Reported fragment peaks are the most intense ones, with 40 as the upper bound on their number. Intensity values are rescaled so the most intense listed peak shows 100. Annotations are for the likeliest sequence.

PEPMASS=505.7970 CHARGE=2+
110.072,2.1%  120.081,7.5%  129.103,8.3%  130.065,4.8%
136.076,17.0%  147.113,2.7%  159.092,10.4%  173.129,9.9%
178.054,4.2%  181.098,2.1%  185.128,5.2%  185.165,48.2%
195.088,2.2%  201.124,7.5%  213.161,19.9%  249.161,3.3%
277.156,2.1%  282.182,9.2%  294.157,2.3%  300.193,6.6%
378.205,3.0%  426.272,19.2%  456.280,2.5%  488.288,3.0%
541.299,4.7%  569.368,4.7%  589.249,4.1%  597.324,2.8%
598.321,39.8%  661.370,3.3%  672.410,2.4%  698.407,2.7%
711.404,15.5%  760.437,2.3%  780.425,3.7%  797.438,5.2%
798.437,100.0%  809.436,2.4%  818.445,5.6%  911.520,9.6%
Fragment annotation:
173.129 internal LS-28
185.128 y1
185.165 a2
201.124 internal LS
213.161 b2
282.182 b3-18
300.193 b3
426.272 y4
541.299 y5
598.321 y6
711.404 y7
780.425 y8-18
798.437 y8
911.520 y9
Call: VLSIGDGIAR(+10.01) [0.99]
Elemental formula: C37[13C]6H77N9[15N]4O14 | Theoretical neutral mass: 1009.5796 Da | Bond coverage: 7 of 9 | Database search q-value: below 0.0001 | Organism: Homo sapiens | Neutral mass: 1009.579 Da | Order taken from the database: G7-A9

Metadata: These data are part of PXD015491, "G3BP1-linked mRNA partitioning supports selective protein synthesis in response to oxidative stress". The sample material stems from Homo sapiens. Experimental condition: strain: PC-3; material: cells; extract: streptavidin pull-down of APEX-biotinylated proteins; silac mix: light empty-vector APEX control and heavy APEX-G3BP1. Protein cleavage by trypsin. Precursors were fragmented using HCD; instrument: Orbitrap Fusion Lumos.